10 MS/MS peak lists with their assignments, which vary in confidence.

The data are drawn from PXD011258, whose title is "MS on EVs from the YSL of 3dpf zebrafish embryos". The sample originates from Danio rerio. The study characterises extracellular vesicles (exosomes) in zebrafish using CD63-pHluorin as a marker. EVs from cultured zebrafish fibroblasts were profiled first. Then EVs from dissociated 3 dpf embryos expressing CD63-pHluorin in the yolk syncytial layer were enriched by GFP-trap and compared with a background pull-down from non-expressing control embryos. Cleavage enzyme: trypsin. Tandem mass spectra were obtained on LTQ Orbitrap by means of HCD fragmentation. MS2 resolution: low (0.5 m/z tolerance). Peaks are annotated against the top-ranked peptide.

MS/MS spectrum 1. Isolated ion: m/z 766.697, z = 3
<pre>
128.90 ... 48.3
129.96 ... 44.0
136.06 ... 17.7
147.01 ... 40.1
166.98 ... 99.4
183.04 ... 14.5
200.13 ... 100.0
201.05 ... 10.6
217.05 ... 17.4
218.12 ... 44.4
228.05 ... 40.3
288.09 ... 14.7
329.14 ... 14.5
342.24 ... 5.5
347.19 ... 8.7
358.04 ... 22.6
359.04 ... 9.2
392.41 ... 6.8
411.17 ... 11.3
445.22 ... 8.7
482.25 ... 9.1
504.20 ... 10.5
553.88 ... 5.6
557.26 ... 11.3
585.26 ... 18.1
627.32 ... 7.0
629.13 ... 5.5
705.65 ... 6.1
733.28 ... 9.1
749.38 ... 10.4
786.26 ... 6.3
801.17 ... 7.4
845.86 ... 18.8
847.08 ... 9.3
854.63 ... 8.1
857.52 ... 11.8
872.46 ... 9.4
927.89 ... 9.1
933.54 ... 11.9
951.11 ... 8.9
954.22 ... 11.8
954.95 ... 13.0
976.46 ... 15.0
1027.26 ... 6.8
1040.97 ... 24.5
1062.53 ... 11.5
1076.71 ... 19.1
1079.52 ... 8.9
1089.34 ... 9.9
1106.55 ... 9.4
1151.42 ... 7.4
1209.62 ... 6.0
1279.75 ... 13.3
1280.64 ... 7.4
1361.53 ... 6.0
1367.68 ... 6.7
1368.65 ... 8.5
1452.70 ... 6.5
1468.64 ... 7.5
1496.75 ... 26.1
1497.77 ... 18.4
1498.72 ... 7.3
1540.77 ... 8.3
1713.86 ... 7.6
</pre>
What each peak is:
y1-H2O 128.90
imm(Y) 136.06
y1 147.01
a2 or y2-H2O 200.13
y2 218.12
b2 228.05
y3-H2O 329.14
y3 347.19
b9^2 553.88
a4 557.26
b4 585.26
y13^2 749.38
y15^2 857.52
b7 872.46
y16^2 954.22
b16^2 976.46
b17^2 1040.97
y9-NH3 1062.53
b18^2 1076.71
y9 1079.52
b9 1106.55
y11 1279.75
y11 isotope 1280.64
y15 1713.86
Top hit: NLYH[Carbamidomethyl]SEAFSINFRDAEEAK
Certainty: very likely, 85%
Molecular formula: C101H148N28O34 | Monoisotopic mass: 2297.0713 Da | Matched intensity: 49%

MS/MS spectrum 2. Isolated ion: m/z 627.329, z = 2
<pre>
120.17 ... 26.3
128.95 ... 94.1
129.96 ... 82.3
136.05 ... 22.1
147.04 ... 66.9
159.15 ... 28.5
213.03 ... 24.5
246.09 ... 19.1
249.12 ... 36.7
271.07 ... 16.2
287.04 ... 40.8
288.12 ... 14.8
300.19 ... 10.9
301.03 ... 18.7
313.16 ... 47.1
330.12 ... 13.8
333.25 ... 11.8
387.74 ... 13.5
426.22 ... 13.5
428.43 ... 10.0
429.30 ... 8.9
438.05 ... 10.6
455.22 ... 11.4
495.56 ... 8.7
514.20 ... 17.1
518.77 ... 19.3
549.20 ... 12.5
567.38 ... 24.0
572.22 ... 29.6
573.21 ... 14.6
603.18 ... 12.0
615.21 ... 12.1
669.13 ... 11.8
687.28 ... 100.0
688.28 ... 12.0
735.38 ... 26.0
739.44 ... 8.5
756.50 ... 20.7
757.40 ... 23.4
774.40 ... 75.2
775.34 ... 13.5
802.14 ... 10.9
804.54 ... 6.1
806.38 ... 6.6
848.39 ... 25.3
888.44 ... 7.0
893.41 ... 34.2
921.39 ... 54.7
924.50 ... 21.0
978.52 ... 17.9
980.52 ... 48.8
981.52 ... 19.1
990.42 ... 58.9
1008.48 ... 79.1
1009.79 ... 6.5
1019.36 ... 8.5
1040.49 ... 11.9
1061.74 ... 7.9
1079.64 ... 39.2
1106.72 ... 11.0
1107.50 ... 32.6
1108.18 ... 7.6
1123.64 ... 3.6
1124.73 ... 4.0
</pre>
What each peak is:
imm(F) 120.17
y1 147.04
y2 246.09
b2-NH3 313.16
b2 330.12
y3 333.25
b6^2 387.74
b3-NH3 426.22
y5 567.38
b4 572.22
b4 isotope 573.21
b5 687.28
b5 isotope 688.28
b6-NH3 757.40
b6 774.40
b6 isotope 775.34
b7 921.39
y8 924.50
b8-H2O 990.42
b8 1008.48
b9 1107.50
Top hit: [Delta:H(2)C(2)]-FRIEDSFSVK
Certainty: very likely, 85%
Monoisotopic mass: 1252.6452 Da | Matched intensity: 47%

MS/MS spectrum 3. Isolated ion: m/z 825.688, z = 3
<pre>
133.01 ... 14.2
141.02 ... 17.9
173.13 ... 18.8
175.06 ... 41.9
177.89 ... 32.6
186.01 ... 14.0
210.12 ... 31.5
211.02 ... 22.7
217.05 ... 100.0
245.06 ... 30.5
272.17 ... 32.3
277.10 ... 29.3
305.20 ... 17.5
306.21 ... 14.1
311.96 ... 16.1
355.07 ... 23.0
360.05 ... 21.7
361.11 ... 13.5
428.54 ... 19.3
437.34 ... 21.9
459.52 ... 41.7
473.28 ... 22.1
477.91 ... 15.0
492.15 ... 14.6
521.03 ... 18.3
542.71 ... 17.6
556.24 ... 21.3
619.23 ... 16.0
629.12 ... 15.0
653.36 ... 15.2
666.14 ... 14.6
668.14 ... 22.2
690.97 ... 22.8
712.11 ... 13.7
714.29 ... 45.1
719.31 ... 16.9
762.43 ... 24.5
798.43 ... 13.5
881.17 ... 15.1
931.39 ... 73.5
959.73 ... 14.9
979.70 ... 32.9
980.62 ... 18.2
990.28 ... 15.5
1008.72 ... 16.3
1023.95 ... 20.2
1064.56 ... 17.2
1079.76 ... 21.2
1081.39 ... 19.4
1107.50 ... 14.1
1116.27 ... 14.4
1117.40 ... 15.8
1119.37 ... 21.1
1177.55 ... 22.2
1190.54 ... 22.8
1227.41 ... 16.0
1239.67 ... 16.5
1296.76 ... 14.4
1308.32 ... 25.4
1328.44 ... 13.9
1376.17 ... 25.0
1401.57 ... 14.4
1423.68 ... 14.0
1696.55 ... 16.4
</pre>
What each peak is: none made
Top hit: no peptide assigned

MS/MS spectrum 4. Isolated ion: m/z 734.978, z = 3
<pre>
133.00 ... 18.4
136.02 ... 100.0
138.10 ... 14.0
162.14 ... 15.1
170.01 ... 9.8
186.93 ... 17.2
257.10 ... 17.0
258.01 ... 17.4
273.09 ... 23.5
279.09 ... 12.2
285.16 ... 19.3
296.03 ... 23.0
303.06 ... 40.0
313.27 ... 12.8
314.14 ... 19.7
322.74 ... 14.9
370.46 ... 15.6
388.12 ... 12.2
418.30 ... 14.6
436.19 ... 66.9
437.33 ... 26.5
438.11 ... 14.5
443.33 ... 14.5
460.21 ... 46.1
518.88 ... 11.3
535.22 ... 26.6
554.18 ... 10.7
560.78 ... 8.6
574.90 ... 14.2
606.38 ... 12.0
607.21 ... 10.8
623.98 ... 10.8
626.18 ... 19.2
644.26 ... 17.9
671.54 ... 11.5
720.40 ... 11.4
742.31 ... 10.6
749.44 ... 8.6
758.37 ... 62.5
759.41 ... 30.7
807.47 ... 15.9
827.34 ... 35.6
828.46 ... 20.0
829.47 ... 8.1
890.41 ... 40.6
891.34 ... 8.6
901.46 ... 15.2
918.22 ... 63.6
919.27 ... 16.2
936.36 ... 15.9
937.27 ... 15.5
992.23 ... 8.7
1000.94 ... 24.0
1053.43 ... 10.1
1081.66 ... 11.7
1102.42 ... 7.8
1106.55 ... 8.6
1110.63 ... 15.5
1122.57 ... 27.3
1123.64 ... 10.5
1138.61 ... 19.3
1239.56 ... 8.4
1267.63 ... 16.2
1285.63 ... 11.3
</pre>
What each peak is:
imm(Y) 136.02
a1 162.14
b4^2 279.09
b5^2 322.74
y3 436.19
y3 isotope 437.33
b3 460.21
y4 535.22
b9-H2O^2 560.78
y5 606.38
b5 644.26
y6 720.40
b12^2 742.31
b6 758.37
b6 isotope 759.41
y7 807.47
a7 890.41
y8 936.36
a8 1053.43
y10 1122.57
y10 isotope 1123.64
b9 1138.61
y11 1285.63
Top hit: [Delta:H(2)C(2)]-YRNPSNC[Carbamidomethyl]YGEESNAVC[Carbamidomethyl]EK
Certainty: very likely, 85%
Monoisotopic mass: 2201.9106 Da | Matched intensity: 47%

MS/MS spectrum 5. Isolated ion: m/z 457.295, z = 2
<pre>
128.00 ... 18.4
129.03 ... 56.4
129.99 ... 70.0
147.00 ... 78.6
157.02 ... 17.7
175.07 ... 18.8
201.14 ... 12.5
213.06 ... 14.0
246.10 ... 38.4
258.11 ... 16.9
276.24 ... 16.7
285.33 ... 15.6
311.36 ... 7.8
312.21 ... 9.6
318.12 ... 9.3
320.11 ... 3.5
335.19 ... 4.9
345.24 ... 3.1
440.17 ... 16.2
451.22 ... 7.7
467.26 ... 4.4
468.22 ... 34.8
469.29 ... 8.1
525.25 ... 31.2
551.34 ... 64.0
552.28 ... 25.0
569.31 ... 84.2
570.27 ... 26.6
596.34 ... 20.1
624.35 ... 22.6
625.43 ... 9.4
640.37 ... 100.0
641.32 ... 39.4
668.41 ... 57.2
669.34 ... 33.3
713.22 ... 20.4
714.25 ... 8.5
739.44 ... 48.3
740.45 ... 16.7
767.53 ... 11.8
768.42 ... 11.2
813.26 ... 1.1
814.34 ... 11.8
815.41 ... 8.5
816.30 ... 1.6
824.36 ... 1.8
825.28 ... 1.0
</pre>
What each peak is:
y1-H2O 129.03
y1-NH3 129.99
y1 147.00
y2 246.10
b4^2 285.33
b2 312.21
y3 345.24
b3 440.17
b4 569.31
b4 isotope 570.27
b5 668.41
b6 767.53
Top hit: [Acetyl]-RIKEVVK
Certainty: likely, 75%

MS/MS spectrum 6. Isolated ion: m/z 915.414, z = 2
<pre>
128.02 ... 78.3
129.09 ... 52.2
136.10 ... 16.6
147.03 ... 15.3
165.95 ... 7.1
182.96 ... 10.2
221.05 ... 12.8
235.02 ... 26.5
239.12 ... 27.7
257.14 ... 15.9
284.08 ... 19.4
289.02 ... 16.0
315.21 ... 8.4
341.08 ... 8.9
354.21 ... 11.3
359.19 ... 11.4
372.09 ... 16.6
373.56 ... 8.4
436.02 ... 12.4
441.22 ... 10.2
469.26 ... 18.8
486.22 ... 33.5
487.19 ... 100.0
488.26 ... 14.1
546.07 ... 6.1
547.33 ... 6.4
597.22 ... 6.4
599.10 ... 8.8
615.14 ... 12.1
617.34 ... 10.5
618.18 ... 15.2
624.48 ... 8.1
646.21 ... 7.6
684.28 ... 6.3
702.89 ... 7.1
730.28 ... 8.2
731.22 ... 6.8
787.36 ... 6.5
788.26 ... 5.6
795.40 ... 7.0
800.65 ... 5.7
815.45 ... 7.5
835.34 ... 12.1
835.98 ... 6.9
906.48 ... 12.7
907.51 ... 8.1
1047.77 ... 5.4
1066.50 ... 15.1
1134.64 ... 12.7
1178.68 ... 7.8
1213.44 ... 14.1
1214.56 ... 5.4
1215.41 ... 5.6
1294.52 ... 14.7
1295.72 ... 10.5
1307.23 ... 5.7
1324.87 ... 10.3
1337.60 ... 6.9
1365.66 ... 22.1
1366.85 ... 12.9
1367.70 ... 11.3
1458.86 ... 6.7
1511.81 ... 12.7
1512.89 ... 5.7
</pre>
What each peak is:
a1 128.02
imm(Y) 136.10
y1 147.03
b2-H2O 239.12
b2 257.14
y3-H2O 315.21
b3-H2O 354.21
b3 372.09
y5-H2O or b4-NH3 469.26
b4 486.22
y5 487.19
y5 isotope 488.26
y6-H2O 597.22
b5 617.34
y13^2 730.28
y14^2 787.36
y8 835.34
y10 1066.50
y11 1213.44
y11 isotope 1214.56
b10 1215.41
Top hit: [Acetyl]-ITDNMFC[Carbamidomethyl]AGYKPGEGK
Certainty: very likely, 85%
Molecular formula: C79H120N20O26S2 | Monoisotopic mass: 1828.8124 Da | Matched intensity: 48%

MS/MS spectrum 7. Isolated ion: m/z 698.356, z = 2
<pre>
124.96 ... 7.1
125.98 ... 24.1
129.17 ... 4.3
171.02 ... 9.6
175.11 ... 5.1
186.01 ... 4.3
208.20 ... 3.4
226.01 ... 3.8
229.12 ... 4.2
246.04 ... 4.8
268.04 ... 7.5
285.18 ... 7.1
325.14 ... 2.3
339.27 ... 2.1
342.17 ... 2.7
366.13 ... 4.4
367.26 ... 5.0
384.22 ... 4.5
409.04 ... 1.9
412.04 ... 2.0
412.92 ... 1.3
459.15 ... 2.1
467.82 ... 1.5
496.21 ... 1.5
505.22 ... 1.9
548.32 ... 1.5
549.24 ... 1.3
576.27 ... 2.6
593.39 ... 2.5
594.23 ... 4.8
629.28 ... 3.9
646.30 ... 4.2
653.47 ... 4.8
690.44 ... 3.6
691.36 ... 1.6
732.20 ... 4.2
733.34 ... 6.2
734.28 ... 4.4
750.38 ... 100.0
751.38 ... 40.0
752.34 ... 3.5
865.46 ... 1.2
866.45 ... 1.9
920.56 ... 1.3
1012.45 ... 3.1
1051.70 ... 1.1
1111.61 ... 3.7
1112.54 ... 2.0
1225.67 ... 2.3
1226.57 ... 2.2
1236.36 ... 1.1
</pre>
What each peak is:
b1 171.02
y1 175.11
y2-NH3 229.12
y2 246.04
b2-NH3 268.04
b2 285.18
b3-H2O 366.13
b3-NH3 367.26
b3 384.22
b5-NH3 629.28
b5 646.30
y5 653.47
y6-NH3 733.34
y6 750.38
y6 isotope 751.38
y8 1012.45
y9 1111.61
y9 isotope 1112.54
y10 1225.67
Top hit: [Acetyl]-KNVFDPPFYAR
Certainty: very likely, 85%
Molecular formula: C67H94N16O17 | Monoisotopic mass: 1394.6983 Da | Matched intensity: 68%

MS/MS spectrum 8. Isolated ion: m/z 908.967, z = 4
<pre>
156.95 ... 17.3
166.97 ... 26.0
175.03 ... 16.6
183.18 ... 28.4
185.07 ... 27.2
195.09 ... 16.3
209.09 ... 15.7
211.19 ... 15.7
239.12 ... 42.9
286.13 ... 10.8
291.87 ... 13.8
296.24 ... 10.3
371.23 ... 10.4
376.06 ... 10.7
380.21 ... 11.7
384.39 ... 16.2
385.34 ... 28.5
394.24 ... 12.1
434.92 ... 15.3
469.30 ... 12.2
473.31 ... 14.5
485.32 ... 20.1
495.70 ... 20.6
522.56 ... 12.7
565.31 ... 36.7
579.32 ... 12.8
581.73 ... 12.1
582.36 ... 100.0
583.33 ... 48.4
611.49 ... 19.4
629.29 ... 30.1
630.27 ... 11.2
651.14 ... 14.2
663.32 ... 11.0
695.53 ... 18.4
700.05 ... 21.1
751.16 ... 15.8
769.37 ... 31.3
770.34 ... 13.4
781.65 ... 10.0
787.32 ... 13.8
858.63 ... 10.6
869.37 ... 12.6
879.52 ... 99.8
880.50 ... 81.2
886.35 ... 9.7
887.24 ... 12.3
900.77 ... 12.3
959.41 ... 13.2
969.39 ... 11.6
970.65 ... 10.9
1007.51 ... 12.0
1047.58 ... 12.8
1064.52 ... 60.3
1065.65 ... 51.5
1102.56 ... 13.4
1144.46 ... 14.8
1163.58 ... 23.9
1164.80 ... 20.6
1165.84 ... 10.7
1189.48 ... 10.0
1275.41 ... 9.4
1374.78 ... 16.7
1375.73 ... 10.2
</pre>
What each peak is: none made
Top hit: no reliable match

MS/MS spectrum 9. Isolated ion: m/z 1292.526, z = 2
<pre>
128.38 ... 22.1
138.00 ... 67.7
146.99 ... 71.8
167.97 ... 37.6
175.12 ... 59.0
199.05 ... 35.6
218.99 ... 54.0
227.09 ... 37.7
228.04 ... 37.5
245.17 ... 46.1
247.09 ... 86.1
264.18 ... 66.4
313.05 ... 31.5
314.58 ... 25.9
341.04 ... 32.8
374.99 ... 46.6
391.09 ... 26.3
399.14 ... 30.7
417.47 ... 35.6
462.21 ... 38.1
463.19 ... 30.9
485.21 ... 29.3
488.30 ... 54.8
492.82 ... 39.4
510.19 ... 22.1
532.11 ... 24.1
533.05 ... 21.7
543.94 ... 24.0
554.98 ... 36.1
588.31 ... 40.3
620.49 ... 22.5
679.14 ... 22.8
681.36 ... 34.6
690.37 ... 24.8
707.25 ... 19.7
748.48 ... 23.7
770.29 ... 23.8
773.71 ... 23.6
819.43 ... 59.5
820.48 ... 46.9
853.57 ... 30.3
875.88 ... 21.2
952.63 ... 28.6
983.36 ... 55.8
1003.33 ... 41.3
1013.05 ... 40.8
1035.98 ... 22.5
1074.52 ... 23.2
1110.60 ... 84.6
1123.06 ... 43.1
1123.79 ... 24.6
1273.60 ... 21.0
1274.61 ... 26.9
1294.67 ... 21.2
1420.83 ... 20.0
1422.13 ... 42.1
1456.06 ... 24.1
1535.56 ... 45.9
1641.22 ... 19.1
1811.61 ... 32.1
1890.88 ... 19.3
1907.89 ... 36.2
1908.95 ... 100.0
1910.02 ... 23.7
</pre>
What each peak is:
y1 175.12
a2 218.99
b2 247.09
b4 462.21
y5 588.31
y6 748.48
y7 819.43
y9 1110.60
y10 1273.60
y11 1420.83
y12 1535.56
y15 1907.89
Top hit: MDQSVDPC[Carbamidomethyl]DDFYQYAC[Carbamidomethyl]GGWLR selected as M+1
Certainty: near certain, 99%
Molecular formula: C111H155N29O37S3 | Monoisotopic mass: 2582.0301 Da | Matched intensity: 24%

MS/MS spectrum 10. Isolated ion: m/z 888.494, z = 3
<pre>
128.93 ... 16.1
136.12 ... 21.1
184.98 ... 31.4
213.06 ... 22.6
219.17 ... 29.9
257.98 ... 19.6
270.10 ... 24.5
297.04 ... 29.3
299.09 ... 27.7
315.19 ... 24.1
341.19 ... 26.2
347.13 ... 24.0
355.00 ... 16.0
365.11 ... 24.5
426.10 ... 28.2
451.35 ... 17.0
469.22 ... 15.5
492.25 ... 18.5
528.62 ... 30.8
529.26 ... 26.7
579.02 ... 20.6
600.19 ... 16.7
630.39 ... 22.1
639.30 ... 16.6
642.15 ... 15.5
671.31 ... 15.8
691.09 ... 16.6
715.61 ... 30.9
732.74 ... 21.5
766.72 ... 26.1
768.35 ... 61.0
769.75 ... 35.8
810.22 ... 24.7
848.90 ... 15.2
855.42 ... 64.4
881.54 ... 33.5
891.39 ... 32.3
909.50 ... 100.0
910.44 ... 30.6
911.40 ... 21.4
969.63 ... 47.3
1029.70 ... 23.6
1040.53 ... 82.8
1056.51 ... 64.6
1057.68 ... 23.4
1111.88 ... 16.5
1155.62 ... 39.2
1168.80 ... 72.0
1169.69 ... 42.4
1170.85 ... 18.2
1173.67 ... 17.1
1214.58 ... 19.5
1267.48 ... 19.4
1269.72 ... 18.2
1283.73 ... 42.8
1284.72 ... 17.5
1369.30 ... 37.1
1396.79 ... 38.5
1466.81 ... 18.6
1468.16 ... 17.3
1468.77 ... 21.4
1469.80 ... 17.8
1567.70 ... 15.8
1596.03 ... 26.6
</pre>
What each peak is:
y2-H2O 270.10
b9^2 528.62
y5 529.26
y6 600.19
b5 639.30
y7 671.31
y14^2 691.09
y8 768.35
b7 810.22
y9 855.42
b8-H2O 891.39
b8 909.50
b8 isotope 910.44
y10 969.63
y11 1040.53
b9 1056.51
b9 isotope 1057.68
b10 1155.62
y12 1168.80
y12 isotope 1169.69
y13 1267.48
b11 1283.73
b11 isotope 1284.72
b12 1396.79
Top hit: [Delta:H(2)C(2)]-LRDIDNGVFVQLVQANSPAALAGLR
Certainty: long shot, 30%